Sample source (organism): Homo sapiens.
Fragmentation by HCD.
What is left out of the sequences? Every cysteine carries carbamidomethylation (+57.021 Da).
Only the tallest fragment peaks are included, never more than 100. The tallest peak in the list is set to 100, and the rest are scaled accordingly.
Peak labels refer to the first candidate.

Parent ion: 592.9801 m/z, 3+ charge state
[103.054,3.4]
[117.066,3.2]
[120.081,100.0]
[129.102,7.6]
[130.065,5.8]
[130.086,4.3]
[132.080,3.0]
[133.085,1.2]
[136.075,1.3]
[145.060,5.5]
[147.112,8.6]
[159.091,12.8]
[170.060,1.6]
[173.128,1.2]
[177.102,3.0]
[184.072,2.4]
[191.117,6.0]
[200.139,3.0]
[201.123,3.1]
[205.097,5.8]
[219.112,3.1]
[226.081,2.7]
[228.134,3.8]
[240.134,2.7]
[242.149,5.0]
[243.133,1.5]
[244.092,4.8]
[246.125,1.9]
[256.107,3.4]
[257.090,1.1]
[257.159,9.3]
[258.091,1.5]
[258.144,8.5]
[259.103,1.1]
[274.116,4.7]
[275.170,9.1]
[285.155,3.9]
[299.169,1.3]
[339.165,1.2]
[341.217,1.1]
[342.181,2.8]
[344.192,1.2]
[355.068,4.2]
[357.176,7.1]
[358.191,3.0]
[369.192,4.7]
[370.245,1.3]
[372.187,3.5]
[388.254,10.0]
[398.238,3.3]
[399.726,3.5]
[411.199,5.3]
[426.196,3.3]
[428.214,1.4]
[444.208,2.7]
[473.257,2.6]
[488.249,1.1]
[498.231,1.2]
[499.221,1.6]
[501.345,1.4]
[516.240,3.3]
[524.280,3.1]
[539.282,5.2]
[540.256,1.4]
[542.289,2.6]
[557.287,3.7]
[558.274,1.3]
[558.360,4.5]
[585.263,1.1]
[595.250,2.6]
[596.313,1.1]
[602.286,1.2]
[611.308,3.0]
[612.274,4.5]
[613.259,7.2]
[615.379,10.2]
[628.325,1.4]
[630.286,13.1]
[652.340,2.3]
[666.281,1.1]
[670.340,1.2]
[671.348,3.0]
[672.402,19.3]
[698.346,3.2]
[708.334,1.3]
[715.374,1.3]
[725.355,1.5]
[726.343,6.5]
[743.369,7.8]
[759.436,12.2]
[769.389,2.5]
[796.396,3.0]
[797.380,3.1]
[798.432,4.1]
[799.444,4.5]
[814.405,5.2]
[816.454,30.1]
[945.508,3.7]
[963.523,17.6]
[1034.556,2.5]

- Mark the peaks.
  120.081 is immonium F, 816.454 is y9, 672.402 is y7, 963.523 is y10, 630.286 is b5, 159.091 is immonium W, 759.436 is y8, 615.379 is y6, 388.254 is y3, 257.159 is y2-H2O, 275.170 is y2, 147.112 is y1, 258.144 is y2-NH3, 743.369 is b6, 129.102 is y1-H2O, 613.259 is b5-NH3, 357.176 is internal-IEN, 726.343 is b6-NH3, 191.117 is internal-AF-CO, 205.097 is internal-FG, 145.060 is internal-GS, 814.405 is b7, 242.149 is internal-LQ, 244.092 is internal-EN, 369.192 is b3-H2O, 274.116 is b2, 558.360 is y5, 612.274 is b5-H2O, 130.086 is y1-NH3, 285.155 is internal-GGGL, 228.134 is internal-NI, 945.508 is y10-H2O, 399.726 is y9-H2O^2, 256.107 is b2-H2O, 516.240 is b4, 117.066 is internal-GS-CO, 797.380 is b7-NH3, 201.123 is internal-SI, 219.112 is internal-AF, 200.139 is internal-NI-CO, 177.102 is internal-FG-CO, 796.396 is b7-H2O, 226.081 is internal-EN-H2O, 444.208 is internal-SIEN, 473.257 is y10-H2O^2, 1034.556 is y11, 246.125 is a2, 725.355 is b6-H2O, 243.133 is internal-IE, 428.214 is internal-ENIA, 370.245 is y3-H2O, 715.374 is a6, 299.169 is internal-NIA, 498.231 is b4-H2O, 173.128 is internal-SI-CO, 339.165 is internal-IEN-H2O, 341.217 is internal-GGLL, 488.249 is a4, 259.103 is internal-GSGG

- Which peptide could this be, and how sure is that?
  1. WSIENIAFGSGGGLLQK (confidence 0.99)

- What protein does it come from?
  Nicotinamide phosphoribosyltransferase (NAMPT, P43490), residues 373 to 389.

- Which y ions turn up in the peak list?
  y1, y2, y3, y5, y6, y7, y8, y9, y10 and y11.

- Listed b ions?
  b2, b4, b5, b6 and b7.